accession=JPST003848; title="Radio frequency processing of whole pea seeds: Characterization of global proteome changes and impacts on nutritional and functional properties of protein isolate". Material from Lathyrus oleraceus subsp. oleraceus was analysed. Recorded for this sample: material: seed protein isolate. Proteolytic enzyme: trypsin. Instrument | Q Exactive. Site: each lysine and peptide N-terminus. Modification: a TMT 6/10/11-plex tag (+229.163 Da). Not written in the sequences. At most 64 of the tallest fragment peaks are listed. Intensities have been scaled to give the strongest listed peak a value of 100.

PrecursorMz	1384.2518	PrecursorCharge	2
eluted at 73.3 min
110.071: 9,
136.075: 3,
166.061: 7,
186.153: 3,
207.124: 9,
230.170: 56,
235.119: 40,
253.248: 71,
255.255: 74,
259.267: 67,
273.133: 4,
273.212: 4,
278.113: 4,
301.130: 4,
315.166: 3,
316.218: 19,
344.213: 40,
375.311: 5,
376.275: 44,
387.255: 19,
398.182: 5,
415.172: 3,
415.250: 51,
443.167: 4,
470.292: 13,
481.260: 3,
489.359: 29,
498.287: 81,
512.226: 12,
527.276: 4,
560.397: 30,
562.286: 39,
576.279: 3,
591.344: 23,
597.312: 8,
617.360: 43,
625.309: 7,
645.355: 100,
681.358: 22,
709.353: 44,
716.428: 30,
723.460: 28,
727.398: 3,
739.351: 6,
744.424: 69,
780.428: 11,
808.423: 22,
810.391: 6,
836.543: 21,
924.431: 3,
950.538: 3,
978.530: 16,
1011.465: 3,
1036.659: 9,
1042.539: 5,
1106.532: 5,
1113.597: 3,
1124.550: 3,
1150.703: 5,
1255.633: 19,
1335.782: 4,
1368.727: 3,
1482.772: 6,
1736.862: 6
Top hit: NAM(+15.99)FVPHYNLNANSIIYALK
Reliability: 99%
Formula: C122[13C]8H201N29[15N]2O33S
Calculated mass: 2766.4933 Da
Mass error: -1.5 ppm
Matched intensity: 67%
Neutral mass: 2766.489 Da
Residues whose order the peaks leave open: P6-H7, Y8-L10, N11-A12, S14-I15
Fragment annotation:
110.071: 9 imm H,
136.075: 3 imm Y,
166.061: 7 none,
186.153: 3 none,
207.124: 9 none,
230.170: 56 intact tag,
235.119: 40 none,
253.248: 71 none,
255.255: 74 none,
259.267: 67 none,
273.133: 4 none,
273.212: 4 none,
278.113: 4 none,
301.130: 4 none,
315.166: 3 internal NSI,
316.218: 19 a1,
344.213: 40 b1,
375.311: 5 none,
376.275: 44 y1,
387.255: 19 a2,
398.182: 5 internal PHY,
415.172: 3 internal HYN,
415.250: 51 b2,
443.167: 4 none,
470.292: 13 none,
481.260: 3 none,
489.359: 29 y2,
498.287: 81 b3-CH4SO,
512.226: 12 internal PHYN,
527.276: 4 none,
560.397: 30 y3,
562.286: 39 b3,
576.279: 3 none,
591.344: 23 none,
597.312: 8 none,
617.360: 43 none,
625.309: 7 internal PHYNL,
645.355: 100 b4-CH4SO,
681.358: 22 a4,
709.353: 44 b4,
716.428: 30 y11-NH3(2+),
723.460: 28 y4,
727.398: 3 none,
739.351: 6 internal PHYNLN,
744.424: 69 b5-CH4SO,
780.428: 11 a5,
808.423: 22 b5,
810.391: 6 none,
836.543: 21 y5,
924.431: 3 none,
950.538: 3 none,
978.530: 16 b7-CH4SO,
1011.465: 3 none,
1036.659: 9 y7,
1042.539: 5 b7,
1106.532: 5 none,
1113.597: 3 none,
1124.550: 3 none,
1150.703: 5 y8,
1255.633: 19 b9-CH4SO,
1335.782: 4 y10,
1368.727: 3 b10-CH4SO,
1482.772: 6 b11-CH4SO,
1736.862: 6 none